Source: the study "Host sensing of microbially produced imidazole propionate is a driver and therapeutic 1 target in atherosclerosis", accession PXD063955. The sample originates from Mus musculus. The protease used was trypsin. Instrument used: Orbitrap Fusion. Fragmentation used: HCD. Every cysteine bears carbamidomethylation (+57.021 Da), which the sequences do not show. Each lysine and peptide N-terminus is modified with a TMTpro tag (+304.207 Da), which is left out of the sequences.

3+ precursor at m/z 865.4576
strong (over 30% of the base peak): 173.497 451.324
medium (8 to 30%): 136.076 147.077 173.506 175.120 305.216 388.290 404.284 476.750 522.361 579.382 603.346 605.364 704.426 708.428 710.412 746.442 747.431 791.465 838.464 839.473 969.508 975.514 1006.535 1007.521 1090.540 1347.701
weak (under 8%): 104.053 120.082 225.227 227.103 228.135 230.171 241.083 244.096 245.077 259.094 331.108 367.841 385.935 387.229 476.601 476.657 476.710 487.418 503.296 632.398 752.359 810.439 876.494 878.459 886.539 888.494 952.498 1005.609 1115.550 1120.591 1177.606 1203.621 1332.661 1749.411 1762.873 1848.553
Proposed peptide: SVNVSLTQEELDSGLDELSVR, highly likely
PTMs: only the fixed ones; Calculated mass: 2593.3407 Da; Explained intensity: 16%; Cleavages seen: 11 of 20; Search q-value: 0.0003; Protein: PALM2-AKAP2 fusion protein (Pakap, O54931); Protein positions: 678-698; Protein's organism: Mus musculus; Neutral mass: 2593.351 Da; Residues whose order the peaks leave open: S1-N3, L6-T7, Q8-E9, G14-D16, E17-V20
Peak assignments: 175.120 (y1); 305.216 (intact tag); 603.346 (y5); 605.364 (b3); 704.426 (b4); 791.465 (b5); 886.539 (b6-H2O); 888.494 (y8); 975.514 (y9); 1005.609 (b7); 1090.540 (y10); 1203.621 (y11); 1332.661 (y12)